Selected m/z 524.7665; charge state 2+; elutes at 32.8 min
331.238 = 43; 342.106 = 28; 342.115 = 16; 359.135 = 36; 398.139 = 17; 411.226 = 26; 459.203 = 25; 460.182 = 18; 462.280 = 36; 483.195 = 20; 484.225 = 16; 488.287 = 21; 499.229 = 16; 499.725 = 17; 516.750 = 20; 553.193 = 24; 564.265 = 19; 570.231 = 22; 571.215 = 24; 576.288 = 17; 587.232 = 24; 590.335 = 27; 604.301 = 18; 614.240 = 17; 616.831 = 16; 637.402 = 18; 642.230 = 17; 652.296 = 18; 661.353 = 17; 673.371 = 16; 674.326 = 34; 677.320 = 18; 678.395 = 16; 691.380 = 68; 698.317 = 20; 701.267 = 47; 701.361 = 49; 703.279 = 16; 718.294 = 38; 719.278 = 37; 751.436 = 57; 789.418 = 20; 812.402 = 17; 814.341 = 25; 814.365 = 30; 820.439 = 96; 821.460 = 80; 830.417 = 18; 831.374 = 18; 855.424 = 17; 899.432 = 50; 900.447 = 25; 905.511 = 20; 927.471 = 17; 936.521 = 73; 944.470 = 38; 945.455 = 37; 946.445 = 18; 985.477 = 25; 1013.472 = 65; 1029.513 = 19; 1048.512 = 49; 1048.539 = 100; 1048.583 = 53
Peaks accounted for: {"y3": 331.238, "y4": 462.280, "y5": 590.335, "y6": 673.371, "y7": 820.439, "b4": 459.203, "b6": 718.294, "b7": 831.374, "b3-NH3": 359.135, "b5-NH3": 570.231, "b6-NH3": 701.267, "b7-NH3": 814.365}
Best match: NNFT[Dehydrated]QMIAK (85%)
Chemical formula: C46H73N13O13S
Calculated mass: 1047.5172 Da
Bonds covered: 6 of 8
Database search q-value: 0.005
Residues the ladder does not order: A8-K9

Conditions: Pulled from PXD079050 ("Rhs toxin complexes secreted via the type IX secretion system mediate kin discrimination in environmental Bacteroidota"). This sample is of Chryseobacterium nematophagum origin. Conditions of this sample: material: culture supernatant (secreted proteins); time: overnight culture; extract: TCA precipitation. The protease here was trypsin. Source instrument: timsTOF HT.